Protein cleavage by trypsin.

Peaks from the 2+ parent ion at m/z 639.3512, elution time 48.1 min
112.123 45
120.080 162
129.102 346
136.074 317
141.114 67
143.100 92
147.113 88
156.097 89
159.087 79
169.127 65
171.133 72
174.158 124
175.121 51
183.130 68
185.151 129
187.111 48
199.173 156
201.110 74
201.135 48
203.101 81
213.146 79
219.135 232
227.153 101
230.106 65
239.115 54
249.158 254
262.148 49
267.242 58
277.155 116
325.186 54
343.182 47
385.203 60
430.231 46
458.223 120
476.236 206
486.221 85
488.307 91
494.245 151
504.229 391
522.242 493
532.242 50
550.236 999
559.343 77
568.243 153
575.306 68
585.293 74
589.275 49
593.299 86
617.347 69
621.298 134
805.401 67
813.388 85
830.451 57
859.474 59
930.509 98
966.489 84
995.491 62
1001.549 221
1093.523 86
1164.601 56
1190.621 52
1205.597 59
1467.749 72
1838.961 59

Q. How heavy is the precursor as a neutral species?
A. 1276.688 Da. Working: subtract the proton mass 1.00728 from the m/z, then multiply by 2.

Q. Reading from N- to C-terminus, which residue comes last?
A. K (lysine).

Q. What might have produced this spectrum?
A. LYAAEIILDEK [high]

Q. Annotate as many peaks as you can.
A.
  147.113 y1
  617.347 y5
  859.474 y7
  930.509 y8
  1001.549 y9
  1164.601 y10
  277.155 b2
  129.102 y1-H2O
  249.158 a2
  136.074 Imm-Y

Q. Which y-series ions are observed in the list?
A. y1, y5, y7, y8, y9 and y10.

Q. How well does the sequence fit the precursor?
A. The m/z calculates to 639.3530, so the error is -2.8 ppm.

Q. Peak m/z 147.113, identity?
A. Identity of m/z 147.113: y1 - the last residue (K), charge 1+.

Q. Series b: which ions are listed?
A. b2.